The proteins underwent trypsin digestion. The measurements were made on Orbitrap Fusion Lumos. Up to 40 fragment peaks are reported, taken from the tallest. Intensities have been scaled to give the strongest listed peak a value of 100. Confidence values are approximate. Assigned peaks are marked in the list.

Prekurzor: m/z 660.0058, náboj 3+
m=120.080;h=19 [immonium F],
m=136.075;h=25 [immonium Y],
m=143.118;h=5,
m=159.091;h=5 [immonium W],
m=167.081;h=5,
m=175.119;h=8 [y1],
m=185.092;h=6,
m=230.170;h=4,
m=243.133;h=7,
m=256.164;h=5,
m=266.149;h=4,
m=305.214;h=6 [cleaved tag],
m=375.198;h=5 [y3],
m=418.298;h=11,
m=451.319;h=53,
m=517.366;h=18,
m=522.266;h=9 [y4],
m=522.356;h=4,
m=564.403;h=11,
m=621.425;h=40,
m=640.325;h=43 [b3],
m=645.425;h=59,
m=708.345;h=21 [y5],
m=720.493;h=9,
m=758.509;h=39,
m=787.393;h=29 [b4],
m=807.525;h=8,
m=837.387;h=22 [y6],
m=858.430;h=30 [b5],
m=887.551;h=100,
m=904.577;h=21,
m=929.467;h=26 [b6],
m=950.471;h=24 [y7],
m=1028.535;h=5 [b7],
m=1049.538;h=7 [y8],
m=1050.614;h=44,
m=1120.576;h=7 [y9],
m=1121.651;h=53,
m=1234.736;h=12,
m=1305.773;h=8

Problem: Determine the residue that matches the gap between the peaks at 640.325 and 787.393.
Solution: Observed difference: 147.068. Matching residue: phenylalanine (F). Residue mass: 147.068.

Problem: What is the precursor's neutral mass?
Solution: Multiplying (m/z − 1.00728) by 3 gives a neutral mass of 1976.996 Da.

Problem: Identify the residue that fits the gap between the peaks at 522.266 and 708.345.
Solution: A residue mass of 186.079, that of tryptophan (W), matches the observed gap of 186.079.

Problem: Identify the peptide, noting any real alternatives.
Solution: (+304.21)-GYDFAAVLEWFAER, 99%

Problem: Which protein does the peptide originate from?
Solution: EH domain-containing protein 3 (Ehd3, Q9QXY6), residues 168 to 181 (other genes whose proteins hold it: 1).

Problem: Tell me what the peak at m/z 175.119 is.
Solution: mz=175.119; ion=y1; description=the last residue (R), charge 1+

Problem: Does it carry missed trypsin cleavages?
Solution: None were missed.

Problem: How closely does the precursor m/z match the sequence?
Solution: Error -0.1 ppm vs. calculated m/z 660.0058.